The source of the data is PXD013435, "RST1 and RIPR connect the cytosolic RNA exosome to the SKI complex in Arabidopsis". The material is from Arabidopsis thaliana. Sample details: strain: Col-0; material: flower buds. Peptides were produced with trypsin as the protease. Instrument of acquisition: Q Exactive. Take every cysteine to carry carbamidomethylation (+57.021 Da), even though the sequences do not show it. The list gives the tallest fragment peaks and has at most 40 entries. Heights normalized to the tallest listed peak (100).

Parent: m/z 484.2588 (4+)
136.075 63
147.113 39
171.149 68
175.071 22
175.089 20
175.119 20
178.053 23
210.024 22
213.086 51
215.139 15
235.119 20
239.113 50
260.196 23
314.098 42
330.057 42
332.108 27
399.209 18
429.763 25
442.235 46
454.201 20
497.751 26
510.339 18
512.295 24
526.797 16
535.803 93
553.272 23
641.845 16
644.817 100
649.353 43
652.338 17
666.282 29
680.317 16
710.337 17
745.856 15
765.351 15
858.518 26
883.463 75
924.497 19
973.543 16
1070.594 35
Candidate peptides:
1) VVTHTNPDPDGYKHILK, 90%
Chemical formula: C87H136N24O26; Calculated mass: 1933.0058 Da; Error: +0.2 ppm; Bond coverage: 7 of 16; Measured neutral mass: 1933.006 Da
Marked peaks:
y1+: 147.113
y2+: 260.196
y4+: 510.339
y7+: 858.518
y7++: 429.763
y8+: 973.543
y9+: 1070.594
y9++: 535.803
y11++: 641.845
b6+: 652.338
y9-H2O++: 526.797
a2+: 171.149
int THTN: 454.201
imm. Y: 136.075
Another precursor seems to contribute: DSEIAMGGYQPHHLSHR [z=4] - y1+ 175.119, b3+ 332.108, y3+ 399.209, y4+ 512.295, y5+ 649.353, y7+ 883.463